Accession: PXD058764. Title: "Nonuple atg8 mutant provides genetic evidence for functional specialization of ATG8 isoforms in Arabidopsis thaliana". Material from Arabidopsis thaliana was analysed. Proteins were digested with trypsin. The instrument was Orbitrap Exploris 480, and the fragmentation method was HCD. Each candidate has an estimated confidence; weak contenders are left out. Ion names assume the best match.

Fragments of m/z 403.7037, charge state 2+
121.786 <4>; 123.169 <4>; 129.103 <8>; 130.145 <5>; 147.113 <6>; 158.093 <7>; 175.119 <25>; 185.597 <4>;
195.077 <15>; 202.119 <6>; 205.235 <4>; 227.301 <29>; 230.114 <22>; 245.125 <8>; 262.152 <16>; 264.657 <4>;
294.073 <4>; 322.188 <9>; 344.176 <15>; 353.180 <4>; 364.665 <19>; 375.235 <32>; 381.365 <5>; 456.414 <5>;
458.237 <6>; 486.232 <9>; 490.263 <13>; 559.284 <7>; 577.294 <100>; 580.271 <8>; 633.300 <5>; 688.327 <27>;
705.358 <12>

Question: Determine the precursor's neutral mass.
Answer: Result 805.393 Da; calc: (m/z − 1.00728) × 2.

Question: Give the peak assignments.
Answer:
y1-NH3+ 158.093
y1+ 175.119
a2+ 202.119
b2+ 230.114
y2-NH3+ 245.125
y2+ 262.152
y6-H2O++ 344.176
y6++ 353.180
y3+ 375.235
y4+ 490.263
y5-H2O+ 559.284
y5+ 577.294
y6-NH3+ 688.327
y6+ 705.358

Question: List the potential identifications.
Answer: TQSDLSR
Confidence: confident, 99%

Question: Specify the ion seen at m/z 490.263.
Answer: That peak, m/z 490.263, is y4+: the last 4 residues (DLSR), charge 1+.

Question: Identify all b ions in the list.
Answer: b2.